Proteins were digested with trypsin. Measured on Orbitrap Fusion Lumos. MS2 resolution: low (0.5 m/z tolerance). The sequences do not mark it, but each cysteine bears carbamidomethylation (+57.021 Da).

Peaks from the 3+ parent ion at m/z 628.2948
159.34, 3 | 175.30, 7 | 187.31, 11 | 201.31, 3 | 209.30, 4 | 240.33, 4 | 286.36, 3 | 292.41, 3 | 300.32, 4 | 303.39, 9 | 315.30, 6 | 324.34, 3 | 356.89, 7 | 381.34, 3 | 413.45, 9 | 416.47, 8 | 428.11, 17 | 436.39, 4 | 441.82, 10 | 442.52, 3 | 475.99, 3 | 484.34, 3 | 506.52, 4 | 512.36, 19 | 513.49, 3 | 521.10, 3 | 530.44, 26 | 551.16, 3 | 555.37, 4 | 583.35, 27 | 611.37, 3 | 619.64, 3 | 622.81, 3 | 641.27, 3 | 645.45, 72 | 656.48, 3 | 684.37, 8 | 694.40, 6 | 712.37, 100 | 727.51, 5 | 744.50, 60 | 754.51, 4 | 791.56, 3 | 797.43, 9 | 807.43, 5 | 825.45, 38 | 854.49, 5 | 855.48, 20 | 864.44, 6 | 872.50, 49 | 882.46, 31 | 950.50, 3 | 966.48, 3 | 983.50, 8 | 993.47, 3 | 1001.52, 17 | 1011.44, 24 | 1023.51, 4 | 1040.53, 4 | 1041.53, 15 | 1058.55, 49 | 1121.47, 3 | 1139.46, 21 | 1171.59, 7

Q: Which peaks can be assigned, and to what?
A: 175.30 y1, 303.39 y2, 416.47 y3, 530.44 y4, 645.45 y5, 744.50 y6, 872.50 y7, 1001.52 y8, 1058.55 y9, 1171.59 y10, 209.30 b2, 324.34 b3, 381.34 b4, 583.35 b6, 712.37 b7, 356.89 b7^2, 825.45 b8, 413.45 b8^2, 882.46 b9, 441.82 b9^2, 1011.44 b10, 506.52 b10^2, 1139.46 b11, 727.51 y6-NH3, 1041.53 y9-NH3, 694.40 b7-H2O, 807.43 b8-H2O, 993.47 b10-H2O, 684.37 a7, 512.36 b5 or y4-H2O

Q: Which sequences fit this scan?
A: HADGMAELGEQVDNLQR - very strong